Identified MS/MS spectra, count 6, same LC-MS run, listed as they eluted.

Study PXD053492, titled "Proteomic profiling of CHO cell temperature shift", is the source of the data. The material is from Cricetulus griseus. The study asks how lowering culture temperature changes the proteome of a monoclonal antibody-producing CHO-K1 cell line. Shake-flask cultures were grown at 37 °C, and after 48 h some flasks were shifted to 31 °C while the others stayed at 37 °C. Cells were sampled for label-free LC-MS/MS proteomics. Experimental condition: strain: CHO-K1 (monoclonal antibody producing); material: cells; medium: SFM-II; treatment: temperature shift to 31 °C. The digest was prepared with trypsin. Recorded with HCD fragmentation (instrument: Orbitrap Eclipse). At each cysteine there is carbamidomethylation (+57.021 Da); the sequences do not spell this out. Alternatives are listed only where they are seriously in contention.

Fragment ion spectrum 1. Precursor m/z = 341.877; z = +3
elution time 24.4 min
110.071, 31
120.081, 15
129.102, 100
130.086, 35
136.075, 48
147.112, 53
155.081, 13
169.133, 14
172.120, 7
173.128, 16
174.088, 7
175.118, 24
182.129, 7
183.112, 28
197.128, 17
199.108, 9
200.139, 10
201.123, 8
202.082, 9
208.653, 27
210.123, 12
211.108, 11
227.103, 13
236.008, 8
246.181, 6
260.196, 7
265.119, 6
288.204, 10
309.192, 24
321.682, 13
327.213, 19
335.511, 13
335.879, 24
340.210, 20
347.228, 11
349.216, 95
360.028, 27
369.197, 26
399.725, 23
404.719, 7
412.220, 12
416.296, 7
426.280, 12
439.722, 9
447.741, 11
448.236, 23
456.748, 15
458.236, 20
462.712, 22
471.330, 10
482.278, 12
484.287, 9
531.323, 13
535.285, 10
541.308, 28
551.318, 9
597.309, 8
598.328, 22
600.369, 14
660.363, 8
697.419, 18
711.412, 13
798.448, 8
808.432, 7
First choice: QVVPEKPVK
Estimated confidence: 99%
Modifications: none | Calculated monoisotopic mass: 1022.6124 Da | Bonds covered: 6 of 8 | Protein match: Activated RNA polymerase II transcriptional coactivator p15 (Sub1, A0A8C2LFM7) | Position in protein: 30-38 | Taxon: Cricetulus griseus
Explained peaks:
110.071, 31 <?>
120.081, 15 <?>
129.102, 100 <y1-H2O>
130.086, 35 <y1-NH3>
136.075, 48 <?>
147.112, 53 <y1>
155.081, 13 <?>
169.133, 14 <?>
172.120, 7 <y3²⁺>
173.128, 16 <?>
174.088, 7 <?>
175.118, 24 <?>
182.129, 7 <?>
183.112, 28 <?>
197.128, 17 <?>
199.108, 9 <?>
200.139, 10 <a2>
201.123, 8 <?>
202.082, 9 <?>
208.653, 27 <?>
210.123, 12 <b2-H2O>
211.108, 11 <b2-NH3>
227.103, 13 <?>
236.008, 8 <?>
246.181, 6 <y2>
260.196, 7 <?>
265.119, 6 <?>
288.204, 10 <?>
309.192, 24 <b3-H2O>
321.682, 13 <?>
327.213, 19 <?>
335.511, 13 <?>
335.879, 24 <prec-H2O³⁺>
340.210, 20 <y6-H2O²⁺>
347.228, 11 <?>
349.216, 95 <y6²⁺>
360.028, 27 <?>
369.197, 26 <?>
399.725, 23 <?>
404.719, 7 <?>
412.220, 12 <?>
416.296, 7 <?>
426.280, 12 <?>
439.722, 9 <?>
447.741, 11 <?>
448.236, 23 <?>
456.748, 15 <?>
458.236, 20 <?>
462.712, 22 <?>
471.330, 10 <y4>
482.278, 12 <?>
484.287, 9 <?>
531.323, 13 <?>
535.285, 10 <b5-H2O>
541.308, 28 <?>
551.318, 9 <internal-PEKPV>
597.309, 8 <?>
598.328, 22 <?>
600.369, 14 <y5>
660.363, 8 <?>
697.419, 18 <y6>
711.412, 13 <?>
798.448, 8 <?>
808.432, 7 <?>
Probably co-isolated: RVAVDLGHR [z=3] - y1 175.118, b3 327.213, y3 369.197, b4 426.280, y4 482.278, b5 541.308, y5 597.309, b7 711.412

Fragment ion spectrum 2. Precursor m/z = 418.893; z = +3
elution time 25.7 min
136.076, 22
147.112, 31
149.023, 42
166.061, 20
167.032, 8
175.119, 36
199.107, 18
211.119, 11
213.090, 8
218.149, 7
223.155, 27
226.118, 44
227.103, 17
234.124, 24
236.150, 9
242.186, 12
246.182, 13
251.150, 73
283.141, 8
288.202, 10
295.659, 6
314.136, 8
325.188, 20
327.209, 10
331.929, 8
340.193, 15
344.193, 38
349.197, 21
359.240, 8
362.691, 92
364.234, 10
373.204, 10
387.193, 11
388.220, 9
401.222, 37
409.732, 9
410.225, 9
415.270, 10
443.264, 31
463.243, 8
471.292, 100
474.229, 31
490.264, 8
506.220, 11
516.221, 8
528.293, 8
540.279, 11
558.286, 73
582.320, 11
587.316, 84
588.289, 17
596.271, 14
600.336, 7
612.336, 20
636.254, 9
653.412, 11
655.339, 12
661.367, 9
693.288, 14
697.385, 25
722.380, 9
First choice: KGSAVDPEPQVK
Estimated confidence: 99%
Modifications: none | Calculated monoisotopic mass: 1253.6616 Da | Bonds covered: 7 of 11 | Protein match: Heterochromatin protein 1-binding protein 3 (Hp1bp3, G3I486) | Position in protein: 246-257 | Taxon: Cricetulus griseus
Explained peaks:
136.076, 22 <?>
147.112, 31 <y1>
149.023, 42 <?>
166.061, 20 <?>
167.032, 8 <?>
175.119, 36 <?>
199.107, 18 <?>
211.119, 11 <?>
213.090, 8 <?>
218.149, 7 <?>
223.155, 27 <?>
226.118, 44 <?>
227.103, 17 <?>
234.124, 24 <?>
236.150, 9 <y4²⁺>
242.186, 12 <?>
246.182, 13 <y2>
251.150, 73 <?>
283.141, 8 <?>
288.202, 10 <?>
295.659, 6 <?>
314.136, 8 <?>
325.188, 20 <internal-PQV>
327.209, 10 <?>
331.929, 8 <?>
340.193, 15 <y6-H2O²⁺>
344.193, 38 <b4>
349.197, 21 <y6²⁺>
359.240, 8 <?>
362.691, 92 <?>
364.234, 10 <?>
373.204, 10 <?>
387.193, 11 <?>
388.220, 9 <?>
401.222, 37 <?>
409.732, 9 <?>
410.225, 9 <?>
415.270, 10 <?>
443.264, 31 <b5>
463.243, 8 <?>
471.292, 100 <y4>
474.229, 31 <?>
490.264, 8 <?>
506.220, 11 <?>
516.221, 8 <?>
528.293, 8 <?>
540.279, 11 <b6-H2O>
558.286, 73 <b6>
582.320, 11 <y5-H2O>
587.316, 84 <?>
588.289, 17 <?>
596.271, 14 <?>
600.336, 7 <y5>
612.336, 20 <?>
636.254, 9 <?>
653.412, 11 <?>
655.339, 12 <b7>
661.367, 9 <?>
693.288, 14 <?>
697.385, 25 <y6>
722.380, 9 <?>

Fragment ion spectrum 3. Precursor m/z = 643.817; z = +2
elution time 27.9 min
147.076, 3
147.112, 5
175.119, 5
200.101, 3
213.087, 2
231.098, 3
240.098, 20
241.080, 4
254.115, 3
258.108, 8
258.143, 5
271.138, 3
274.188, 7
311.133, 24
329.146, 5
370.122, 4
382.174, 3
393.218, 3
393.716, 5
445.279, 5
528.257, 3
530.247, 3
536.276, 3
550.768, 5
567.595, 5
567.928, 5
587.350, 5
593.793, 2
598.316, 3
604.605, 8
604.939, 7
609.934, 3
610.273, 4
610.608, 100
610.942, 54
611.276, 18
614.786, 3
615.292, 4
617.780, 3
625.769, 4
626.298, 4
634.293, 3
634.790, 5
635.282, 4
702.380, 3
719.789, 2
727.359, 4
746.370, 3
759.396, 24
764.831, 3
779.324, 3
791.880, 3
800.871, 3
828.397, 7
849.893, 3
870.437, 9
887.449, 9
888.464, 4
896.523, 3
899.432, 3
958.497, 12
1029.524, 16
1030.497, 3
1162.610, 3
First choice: EQAAQGDAAGLQK
Estimated confidence: 99%
Modifications: none | Calculated monoisotopic mass: 1285.6262 Da | Bonds covered: 8 of 12
Explained peaks:
147.076, 3 <?>
147.112, 5 <y1>
175.119, 5 <?>
200.101, 3 <internal-AAG>
213.087, 2 <?>
231.098, 3 <?>
240.098, 20 <b2-H2O>
241.080, 4 <b2-NH3>
254.115, 3 <?>
258.108, 8 <b2>
258.143, 5 <y2-NH3>
271.138, 3 <internal-QAA>
274.188, 7 <?>
311.133, 24 <b3-H2O>
329.146, 5 <b3>
370.122, 4 <?>
382.174, 3 <b4-H2O>
393.218, 3 <?>
393.716, 5 <?>
445.279, 5 <y4>
528.257, 3 <?>
530.247, 3 <?>
536.276, 3 <?>
550.768, 5 <?>
567.595, 5 <?>
567.928, 5 <?>
587.350, 5 <y6>
593.793, 2 <?>
598.316, 3 <?>
604.605, 8 <?>
604.939, 7 <?>
609.934, 3 <?>
610.273, 4 <?>
610.608, 100 <?>
610.942, 54 <?>
611.276, 18 <?>
614.786, 3 <?>
615.292, 4 <?>
617.780, 3 <?>
625.769, 4 <?>
626.298, 4 <?>
634.293, 3 <?>
634.790, 5 <?>
635.282, 4 <?>
702.380, 3 <y7>
719.789, 2 <?>
727.359, 4 <?>
746.370, 3 <?>
759.396, 24 <y8>
764.831, 3 <?>
779.324, 3 <?>
791.880, 3 <?>
800.871, 3 <?>
828.397, 7 <?>
849.893, 3 <?>
870.437, 9 <y9-NH3>
887.449, 9 <y9>
888.464, 4 <?>
896.523, 3 <?>
899.432, 3 <?>
958.497, 12 <y10>
1029.524, 16 <y11>
1030.497, 3 <?>
1162.610, 3 <?>

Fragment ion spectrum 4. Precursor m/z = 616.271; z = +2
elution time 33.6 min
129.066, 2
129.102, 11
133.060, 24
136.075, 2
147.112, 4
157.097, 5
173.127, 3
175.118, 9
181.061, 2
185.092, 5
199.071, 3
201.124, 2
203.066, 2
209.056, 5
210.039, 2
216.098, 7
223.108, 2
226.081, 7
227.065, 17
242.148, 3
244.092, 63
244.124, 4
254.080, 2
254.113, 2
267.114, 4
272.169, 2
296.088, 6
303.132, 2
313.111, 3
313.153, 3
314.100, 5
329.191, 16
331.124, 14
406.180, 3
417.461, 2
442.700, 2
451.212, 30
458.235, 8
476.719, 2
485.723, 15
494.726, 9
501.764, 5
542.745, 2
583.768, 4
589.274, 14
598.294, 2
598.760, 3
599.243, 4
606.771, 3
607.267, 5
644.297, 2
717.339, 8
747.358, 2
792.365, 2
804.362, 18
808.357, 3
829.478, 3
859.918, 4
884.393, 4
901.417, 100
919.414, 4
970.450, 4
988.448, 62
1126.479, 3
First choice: DQSPSQMEGPR
Estimated confidence: 99%
Modifications: none | Calculated monoisotopic mass: 1230.5299 Da | Bonds covered: 8 of 10 | Protein match: Heme oxygenase (Hmox1, G3IAI6) | Position in protein: 228-238 | Taxon: Cricetulus griseus
Explained peaks:
129.066, 2 <?>
129.102, 11 <?>
133.060, 24 <?>
136.075, 2 <?>
147.112, 4 <?>
157.097, 5 <internal-SP-CO>
173.127, 3 <?>
175.118, 9 <y1>
181.061, 2 <?>
185.092, 5 <internal-SP>
199.071, 3 <?>
201.124, 2 <?>
203.066, 2 <?>
209.056, 5 <?>
210.039, 2 <?>
216.098, 7 <a2>
223.108, 2 <?>
226.081, 7 <b2-H2O>
227.065, 17 <b2-NH3>
242.148, 3 <?>
244.092, 63 <b2>
244.124, 4 <?>
254.080, 2 <?>
254.113, 2 <?>
267.114, 4 <?>
272.169, 2 <y2>
296.088, 6 <?>
303.132, 2 <a3>
313.111, 3 <b3-H2O>
313.153, 3 <?>
314.100, 5 <b3-NH3>
329.191, 16 <y3>
331.124, 14 <b3>
406.180, 3 <?>
417.461, 2 <?>
442.700, 2 <y8-NH3²⁺>
451.212, 30 <y8²⁺>
458.235, 8 <y4>
476.719, 2 <?>
485.723, 15 <y9-H2O²⁺>
494.726, 9 <y9²⁺>
501.764, 5 <?>
542.745, 2 <?>
583.768, 4 <?>
589.274, 14 <y5>
598.294, 2 <?>
598.760, 3 <?>
599.243, 4 <?>
606.771, 3 <?>
607.267, 5 <prec-H2O²⁺>
644.297, 2 <?>
717.339, 8 <?>
747.358, 2 <?>
792.365, 2 <?>
804.362, 18 <y7>
808.357, 3 <?>
829.478, 3 <?>
859.918, 4 <?>
884.393, 4 <y8-NH3>
901.417, 100 <y8>
919.414, 4 <?>
970.450, 4 <?>
988.448, 62 <y9>
1126.479, 3 <?>

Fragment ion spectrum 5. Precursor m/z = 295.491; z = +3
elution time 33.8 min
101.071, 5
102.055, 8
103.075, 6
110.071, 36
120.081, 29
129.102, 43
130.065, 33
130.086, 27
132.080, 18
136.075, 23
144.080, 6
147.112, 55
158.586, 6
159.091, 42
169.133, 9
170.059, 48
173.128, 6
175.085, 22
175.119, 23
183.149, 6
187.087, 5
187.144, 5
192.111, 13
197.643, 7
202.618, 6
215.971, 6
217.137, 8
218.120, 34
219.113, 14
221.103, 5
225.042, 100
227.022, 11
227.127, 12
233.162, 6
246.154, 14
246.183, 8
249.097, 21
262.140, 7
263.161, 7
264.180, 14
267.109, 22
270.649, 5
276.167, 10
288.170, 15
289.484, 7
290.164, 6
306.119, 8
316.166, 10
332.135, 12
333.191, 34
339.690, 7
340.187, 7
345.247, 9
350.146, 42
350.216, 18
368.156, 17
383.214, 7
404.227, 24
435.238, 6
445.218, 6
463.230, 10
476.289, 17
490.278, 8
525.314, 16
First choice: EHTLAWK
Estimated confidence: 98%
Modifications: none | Calculated monoisotopic mass: 883.4552 Da | Bonds covered: 5 of 6
Explained peaks:
101.071, 5 <?>
102.055, 8 <a1>
103.075, 6 <?>
110.071, 36 <imm. H>
120.081, 29 <?>
129.102, 43 <y1-H2O>
130.065, 33 <?>
130.086, 27 <y1-NH3>
132.080, 18 <?>
136.075, 23 <?>
144.080, 6 <?>
147.112, 55 <y1>
158.586, 6 <y2-NH3²⁺>
159.091, 42 <imm. W>
169.133, 9 <?>
170.059, 48 <?>
173.128, 6 <?>
175.085, 22 <?>
175.119, 23 <?>
183.149, 6 <?>
187.087, 5 <?>
187.144, 5 <?>
192.111, 13 <?>
197.643, 7 <?>
202.618, 6 <y3²⁺>
215.971, 6 <?>
217.137, 8 <?>
218.120, 34 <?>
219.113, 14 <?>
221.103, 5 <?>
225.042, 100 <?>
227.022, 11 <?>
227.127, 12 <?>
233.162, 6 <?>
246.154, 14 <?>
246.183, 8 <?>
249.097, 21 <b2-H2O>
262.140, 7 <?>
263.161, 7 <?>
264.180, 14 <?>
267.109, 22 <b2>
270.649, 5 <?>
276.167, 10 <?>
288.170, 15 <?>
289.484, 7 <?>
290.164, 6 <?>
306.119, 8 <?>
316.166, 10 <y2-NH3>
332.135, 12 <?>
333.191, 34 <y2>
339.690, 7 <?>
340.187, 7 <?>
345.247, 9 <?>
350.146, 42 <b3-H2O>
350.216, 18 <?>
368.156, 17 <b3>
383.214, 7 <?>
404.227, 24 <y3>
435.238, 6 <?>
445.218, 6 <?>
463.230, 10 <b4-H2O>
476.289, 17 <?>
490.278, 8 <?>
525.314, 16 <?>

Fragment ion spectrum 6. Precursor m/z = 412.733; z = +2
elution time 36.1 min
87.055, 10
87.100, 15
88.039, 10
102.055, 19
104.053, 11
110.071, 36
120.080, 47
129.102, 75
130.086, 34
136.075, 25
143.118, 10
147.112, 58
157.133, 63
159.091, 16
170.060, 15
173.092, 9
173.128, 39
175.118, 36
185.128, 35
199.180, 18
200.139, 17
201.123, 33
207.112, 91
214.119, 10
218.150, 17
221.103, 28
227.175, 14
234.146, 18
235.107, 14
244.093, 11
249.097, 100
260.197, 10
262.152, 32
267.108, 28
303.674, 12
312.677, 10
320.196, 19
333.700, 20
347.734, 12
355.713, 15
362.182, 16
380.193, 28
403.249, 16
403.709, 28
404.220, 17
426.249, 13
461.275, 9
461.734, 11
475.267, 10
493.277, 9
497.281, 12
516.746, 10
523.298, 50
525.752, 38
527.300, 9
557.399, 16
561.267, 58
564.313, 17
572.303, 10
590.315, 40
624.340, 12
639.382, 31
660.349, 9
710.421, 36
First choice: SLTPGPPR
Estimated confidence: 95%
Modifications: none | Calculated monoisotopic mass: 823.4552 Da | Bonds covered: 4 of 7
Explained peaks:
87.055, 10 <?>
87.100, 15 <?>
88.039, 10 <?>
102.055, 19 <?>
104.053, 11 <?>
110.071, 36 <?>
120.080, 47 <?>
129.102, 75 <?>
130.086, 34 <?>
136.075, 25 <?>
143.118, 10 <?>
147.112, 58 <?>
157.133, 63 <?>
159.091, 16 <?>
170.060, 15 <?>
173.092, 9 <?>
173.128, 39 <a2>
175.118, 36 <y1>
185.128, 35 <?>
199.180, 18 <?>
200.139, 17 <?>
201.123, 33 <b2>
207.112, 91 <?>
214.119, 10 <?>
218.150, 17 <?>
221.103, 28 <?>
227.175, 14 <?>
234.146, 18 <?>
235.107, 14 <?>
244.093, 11 <?>
249.097, 100 <?>
260.197, 10 <?>
262.152, 32 <y5²⁺>
267.108, 28 <?>
303.674, 12 <y6-H2O²⁺>
312.677, 10 <y6²⁺>
320.196, 19 <?>
333.700, 20 <?>
347.734, 12 <?>
355.713, 15 <?>
362.182, 16 <?>
380.193, 28 <?>
403.249, 16 <?>
403.709, 28 <?>
404.220, 17 <prec-NH3²⁺>
426.249, 13 <y4>
461.275, 9 <?>
461.734, 11 <?>
475.267, 10 <?>
493.277, 9 <?>
497.281, 12 <?>
516.746, 10 <?>
523.298, 50 <y5>
525.752, 38 <?>
527.300, 9 <?>
557.399, 16 <?>
561.267, 58 <?>
564.313, 17 <?>
572.303, 10 <?>
590.315, 40 <?>
624.340, 12 <y6>
639.382, 31 <?>
660.349, 9 <?>
710.421, 36 <?>